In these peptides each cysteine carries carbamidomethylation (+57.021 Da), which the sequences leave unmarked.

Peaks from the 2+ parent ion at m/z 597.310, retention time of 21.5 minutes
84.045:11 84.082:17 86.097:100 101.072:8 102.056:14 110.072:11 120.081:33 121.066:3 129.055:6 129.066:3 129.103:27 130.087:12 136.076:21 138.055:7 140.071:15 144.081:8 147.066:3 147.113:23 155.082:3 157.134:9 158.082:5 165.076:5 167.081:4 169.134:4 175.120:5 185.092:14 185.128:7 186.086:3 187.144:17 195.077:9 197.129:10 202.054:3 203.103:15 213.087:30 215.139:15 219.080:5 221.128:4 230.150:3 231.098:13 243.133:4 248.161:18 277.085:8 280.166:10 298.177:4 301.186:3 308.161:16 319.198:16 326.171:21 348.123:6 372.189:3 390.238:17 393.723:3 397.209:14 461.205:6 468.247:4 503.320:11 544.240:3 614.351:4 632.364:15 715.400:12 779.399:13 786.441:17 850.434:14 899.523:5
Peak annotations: 147.113 [y1], 248.161 [y2], 319.198 [y3], 390.238 [y4], 503.320 [y5], 632.364 [y6], 779.399 [y7], 850.434 [y8], 231.098 [b2], 129.103 [y1-H2O], 130.087 [y1-NH3], 230.150 [y2-H2O], 301.186 [y3-H2O], 614.351 [y6-H2O], 715.400 [y7-CH4SO], 786.441 [y8-CH4SO], 899.523 [y9-CH4SO], 213.087 [b2-H2O], 326.171 [b3-H2O], 397.209 [b4-H2O], 544.240 [b5-H2O], 102.056 [a1], 203.103 [a2], 157.134 [LA-CO internal], 185.128 [LA internal], 187.144 [TL-CO internal], 197.129 [TL-H2O internal], 215.139 [TL internal], 219.080 [AM[Oxidation] internal], 243.133 [EL internal], 277.085 [M[Oxidation]E internal], 348.123 [AM[Oxidation]E internal], 461.205 [LAM[Oxidation]E internal], 84.045 [imm. E-H2O], 84.082 [imm. K-NH3], 86.097 [imm. L/I]
Putative peptide: ETLAM[Oxidation]ELAATK (firm)
Modified residues: oxidation on M5
Elemental formula: C50H88N12O19S
Share of listed intensity explained: 71%
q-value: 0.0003
Measured neutral mass: 1192.605 Da
Stretches of unproven order: E1-T2

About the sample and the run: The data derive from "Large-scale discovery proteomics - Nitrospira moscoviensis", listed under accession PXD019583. The sample derives from Nitrospira moscoviensis. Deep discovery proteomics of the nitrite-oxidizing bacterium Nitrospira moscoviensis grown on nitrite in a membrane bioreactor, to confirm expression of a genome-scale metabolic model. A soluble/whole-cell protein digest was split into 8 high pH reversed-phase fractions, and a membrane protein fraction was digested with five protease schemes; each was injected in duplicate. Recorded for this sample: strain: M-1; genome: NZ_CP011801.1; material: cells; medium: NOB mineral salts medium with nitrite; setting: membrane bioreactor, steady state; extract: membrane protein fraction (DDM solubilised). Proteolytic enzyme: trypsin. Instrument: Q Exactive.